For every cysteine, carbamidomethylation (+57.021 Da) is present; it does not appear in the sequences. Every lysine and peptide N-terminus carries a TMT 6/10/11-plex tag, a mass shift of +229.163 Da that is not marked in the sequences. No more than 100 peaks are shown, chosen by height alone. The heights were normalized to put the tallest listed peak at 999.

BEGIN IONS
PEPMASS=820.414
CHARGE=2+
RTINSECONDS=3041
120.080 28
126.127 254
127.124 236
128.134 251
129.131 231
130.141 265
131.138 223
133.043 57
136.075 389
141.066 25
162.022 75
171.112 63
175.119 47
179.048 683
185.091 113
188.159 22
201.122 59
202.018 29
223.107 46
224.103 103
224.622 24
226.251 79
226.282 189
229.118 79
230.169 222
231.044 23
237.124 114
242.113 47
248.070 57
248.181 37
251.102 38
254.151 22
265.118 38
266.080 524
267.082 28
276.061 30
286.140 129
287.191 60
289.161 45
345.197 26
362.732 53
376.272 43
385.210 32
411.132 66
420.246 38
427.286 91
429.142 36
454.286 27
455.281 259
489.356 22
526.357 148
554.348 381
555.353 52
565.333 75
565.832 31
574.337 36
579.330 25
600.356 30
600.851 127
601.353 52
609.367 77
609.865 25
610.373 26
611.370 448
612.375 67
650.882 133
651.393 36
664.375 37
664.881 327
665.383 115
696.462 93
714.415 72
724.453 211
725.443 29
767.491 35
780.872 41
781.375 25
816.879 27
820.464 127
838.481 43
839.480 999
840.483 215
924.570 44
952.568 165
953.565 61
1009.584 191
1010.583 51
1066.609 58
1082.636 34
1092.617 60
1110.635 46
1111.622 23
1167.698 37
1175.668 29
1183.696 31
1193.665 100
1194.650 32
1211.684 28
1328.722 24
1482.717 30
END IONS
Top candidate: GPAVGIDLGTTYSC
Conf.: 0.99
Modified residues: only the fixed ones
Elemental formula: C68[13C]4H115N16[15N]O24S
Monoisotopic mass: 1638.8126 Da
Matched intensity: 73%
Bonds covered: 12 of 13
Protein match: Heat shock cognate 71 kDa protein (HSPA8, P11142)
Position in protein: 4-17
Organism: Homo sapiens
Fragment assignments:
126.127	reporter
127.124	reporter
128.134	reporter
129.131	reporter
130.141	reporter
131.138	reporter
133.043	imm. C(cam)
136.075	imm. Y
171.112	AV internal
179.048	y1
201.122	ID-CO internal
223.107	YS-CO internal
229.118	ID internal
230.169	whole tag
237.124	TY-CO internal
248.070	y2-H2O
251.102	YS internal
265.118	TY internal
266.080	y2
267.082	y2 isotope
286.140	GID internal
287.191	b1
385.210	VGID internal
411.132	y3-H2O
427.286	a3
429.142	y3
455.281	b3
526.357	a4
554.348	b4
555.353	b4 isotope
611.370	b5
612.375	b5 isotope
696.462	a6
724.453	b6
839.480	b7
840.483	b7 isotope
924.570	a8
952.568	b8
953.565	b8 isotope
1009.584	b9
1010.583	b9 isotope
1082.636	a10
1092.617	b10-H2O
1110.635	b10
1193.665	b11-H2O
1211.684	b11

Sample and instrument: The biological material was derived from Homo sapiens. Experimental condition: strain: SaOS-2; material: osteosarcoma cells; tmt mix: MST4 overexpression and empty vector control, three replicates each. Protease used: trypsin. Recorded with HCD fragmentation (instrument: Orbitrap Fusion).